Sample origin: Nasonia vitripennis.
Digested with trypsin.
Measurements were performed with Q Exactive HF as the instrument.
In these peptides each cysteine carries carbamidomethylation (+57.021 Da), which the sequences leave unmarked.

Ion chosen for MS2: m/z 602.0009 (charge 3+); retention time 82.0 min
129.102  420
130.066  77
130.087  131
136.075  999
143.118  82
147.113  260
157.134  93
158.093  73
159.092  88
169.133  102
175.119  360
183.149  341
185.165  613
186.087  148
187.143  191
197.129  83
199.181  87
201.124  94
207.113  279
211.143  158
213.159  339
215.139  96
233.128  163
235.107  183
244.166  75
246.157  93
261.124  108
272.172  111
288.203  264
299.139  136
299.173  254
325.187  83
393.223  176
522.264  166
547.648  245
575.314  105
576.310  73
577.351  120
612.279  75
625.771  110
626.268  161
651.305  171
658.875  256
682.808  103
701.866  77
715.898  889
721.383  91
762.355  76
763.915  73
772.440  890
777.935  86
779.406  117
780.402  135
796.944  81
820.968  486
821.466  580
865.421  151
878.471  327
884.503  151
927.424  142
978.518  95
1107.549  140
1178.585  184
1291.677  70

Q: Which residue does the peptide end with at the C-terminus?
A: It is arginine (R).

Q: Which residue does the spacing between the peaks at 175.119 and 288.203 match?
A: Gap 113.084: leucine or isoleucine (L/I), residue mass 113.084.

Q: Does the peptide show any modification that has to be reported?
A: No, none to report.

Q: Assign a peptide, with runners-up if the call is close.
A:
1. YPLNYIRPWAELLR | 0.99

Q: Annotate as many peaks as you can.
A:
m/z 136.08: imm(Y)
m/z 772.44: y_12 2+
m/z 715.90: y_11 2+
m/z 821.47: y_13 2+ 13C
m/z 820.97: y_13 2+
m/z 175.12: y_1
m/z 288.20: y_2
m/z 658.88: y_10 2+
m/z 547.65: y_13 3+
m/z 651.31: b_5
m/z 233.13: a_2
m/z 884.50: y_7
m/z 577.35: y_9 2+
m/z 261.12: b_2
m/z 159.09: imm(W)
m/z 325.19: int PLN
m/z 158.09: y_1-NH3